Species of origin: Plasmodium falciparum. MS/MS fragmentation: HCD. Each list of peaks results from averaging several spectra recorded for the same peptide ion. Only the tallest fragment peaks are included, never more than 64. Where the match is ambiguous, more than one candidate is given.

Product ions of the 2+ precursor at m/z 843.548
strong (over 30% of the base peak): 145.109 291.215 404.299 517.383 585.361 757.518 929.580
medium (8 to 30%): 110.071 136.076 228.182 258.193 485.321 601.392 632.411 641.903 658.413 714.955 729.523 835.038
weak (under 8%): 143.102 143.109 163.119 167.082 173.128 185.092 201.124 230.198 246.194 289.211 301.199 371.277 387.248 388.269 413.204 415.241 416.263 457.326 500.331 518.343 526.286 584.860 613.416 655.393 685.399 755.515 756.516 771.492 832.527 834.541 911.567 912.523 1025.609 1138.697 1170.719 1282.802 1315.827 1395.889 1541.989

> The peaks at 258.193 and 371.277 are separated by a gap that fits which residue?
The residue mass of leucine or isoleucine (L/I) is 113.084, which matches the gap of 113.084.

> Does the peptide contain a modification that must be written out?
Yes: an iTRAQ 4-plex tag on the N-terminus, an iTRAQ 4-plex tag on K4 and an iTRAQ 4-plex tag on K11.

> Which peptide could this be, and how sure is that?
[+144.1021]-LLNK[+144.1021]PSLDLLK[+144.1021] (almost certain)

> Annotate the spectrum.
145.109 [tag ion], 167.082 [int PS-H2O], 173.128 [int SL-CO], 185.092 [int PS], 201.124 [int SL], 230.198 [a1], 258.193 [b1], 291.215 [y1], 371.277 [b2], 387.248 [int NK[+144.1021]], 404.299 [y2], 413.204 [int PSLD], 457.326 [a3], 485.321 [b3], 500.331 [int LNK[+144.1021]], 517.383 [y3], 526.286 [int PSLDL], 585.361 [b8++], 601.392 [y8++], 632.411 [y4], 641.903 [b9++], 658.413 [y9++], 714.955 [y10++], 729.523 [a4], 757.518 [b4], 832.527 [y6], 834.541 [parent-H2O++], 835.038 [parent-NH3++], 911.567 [y7-H2O], 929.580 [y7], 1282.802 [b9], 1315.827 [y9], 1395.889 [b10]